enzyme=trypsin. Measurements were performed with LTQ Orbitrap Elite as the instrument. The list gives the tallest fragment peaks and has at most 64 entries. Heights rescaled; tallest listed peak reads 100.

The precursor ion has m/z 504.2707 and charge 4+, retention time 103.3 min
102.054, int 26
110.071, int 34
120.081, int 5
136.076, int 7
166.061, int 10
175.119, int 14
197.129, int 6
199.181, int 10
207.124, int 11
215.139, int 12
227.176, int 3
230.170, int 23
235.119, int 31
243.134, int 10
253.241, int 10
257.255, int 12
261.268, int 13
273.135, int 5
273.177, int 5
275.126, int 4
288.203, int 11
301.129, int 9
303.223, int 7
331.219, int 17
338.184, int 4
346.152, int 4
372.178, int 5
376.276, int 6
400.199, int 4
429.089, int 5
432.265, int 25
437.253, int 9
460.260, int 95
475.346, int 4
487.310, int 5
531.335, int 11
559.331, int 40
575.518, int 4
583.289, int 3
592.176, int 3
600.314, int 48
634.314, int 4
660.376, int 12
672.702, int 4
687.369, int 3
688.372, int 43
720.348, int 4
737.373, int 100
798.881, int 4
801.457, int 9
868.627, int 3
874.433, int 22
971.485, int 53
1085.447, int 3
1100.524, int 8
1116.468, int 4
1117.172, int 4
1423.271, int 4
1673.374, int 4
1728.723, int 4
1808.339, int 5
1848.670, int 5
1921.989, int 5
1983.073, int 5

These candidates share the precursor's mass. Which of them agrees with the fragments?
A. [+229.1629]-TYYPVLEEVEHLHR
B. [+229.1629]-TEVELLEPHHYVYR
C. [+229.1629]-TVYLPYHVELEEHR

B: [+229.1629]-TEVELLEPHHYVYR.

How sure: 99%
Fragment annotation: 737.373 = y5; 460.260 = b2; 971.485 = y7; 600.314 = y4; 688.372 = b4; 559.331 = b3; 110.071 = imm. H; 235.119 = internal-PH; 102.054 = imm. E; 432.265 = a2; 230.170 = cleaved tag; 874.433 = y6; 331.219 = b1; 175.119 = y1; 215.139 = internal-EL-CO; 660.376 = a4; 531.335 = a3; 207.124 = internal-PH-CO; 243.134 = internal-EL; 199.181 = internal-LL-CO; 301.129 = internal-HY; 801.457 = b5; 437.253 = y3; 1100.524 = y8; 136.076 = imm. Y; 303.223 = a1; 372.178 = internal-PHH; 273.135 = internal-HY-CO; 720.348 = y5-NH3; 400.199 = internal-HYV; 338.184 = y2; 634.314 = internal-PHHYV; 275.126 = internal-HH; 227.176 = internal-LL; 583.289 = y4-NH3